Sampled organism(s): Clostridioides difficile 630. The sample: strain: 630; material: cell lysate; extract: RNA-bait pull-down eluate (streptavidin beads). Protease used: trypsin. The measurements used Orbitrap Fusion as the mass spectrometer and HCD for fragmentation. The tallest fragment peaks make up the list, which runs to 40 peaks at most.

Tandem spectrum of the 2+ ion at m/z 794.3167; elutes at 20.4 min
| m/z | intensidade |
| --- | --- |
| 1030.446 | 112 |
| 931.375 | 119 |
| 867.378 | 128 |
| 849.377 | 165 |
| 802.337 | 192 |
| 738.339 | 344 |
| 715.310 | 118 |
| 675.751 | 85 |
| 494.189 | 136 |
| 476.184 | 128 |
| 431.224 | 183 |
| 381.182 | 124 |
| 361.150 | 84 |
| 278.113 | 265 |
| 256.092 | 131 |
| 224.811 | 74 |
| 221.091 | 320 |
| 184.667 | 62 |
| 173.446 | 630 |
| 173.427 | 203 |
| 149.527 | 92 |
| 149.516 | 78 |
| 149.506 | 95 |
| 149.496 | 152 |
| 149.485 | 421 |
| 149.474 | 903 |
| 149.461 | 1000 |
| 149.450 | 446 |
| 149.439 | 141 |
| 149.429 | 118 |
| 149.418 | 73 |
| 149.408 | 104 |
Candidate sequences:
1) YGGTDYESGYNSM(+15.99)K	99%
Mods: oxidation on M13 | Formula: C67H94N16O27S | Precursor mass error: -0.4 ppm | Cleavages seen: 7 of 13 | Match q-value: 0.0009 | Precursor neutral mass: 1586.619 Da | Order not shown by the fragments: Y1-G2, T4-D5, G9-N11, S12-K14
Peaks accounted for: y3 (381.182) | y6 (715.310) | y7 (802.337) | y8 (931.375) | b2 (221.091) | b3 (278.113) | b5 (494.189) | y4-CH4SO (431.224) | y7-CH4SO (738.339) | y8-CH4SO (867.378) | y9-CH4SO (1030.446) | y12-NH3^2 (675.751) | b4-H2O (361.150) | b5-H2O (476.184)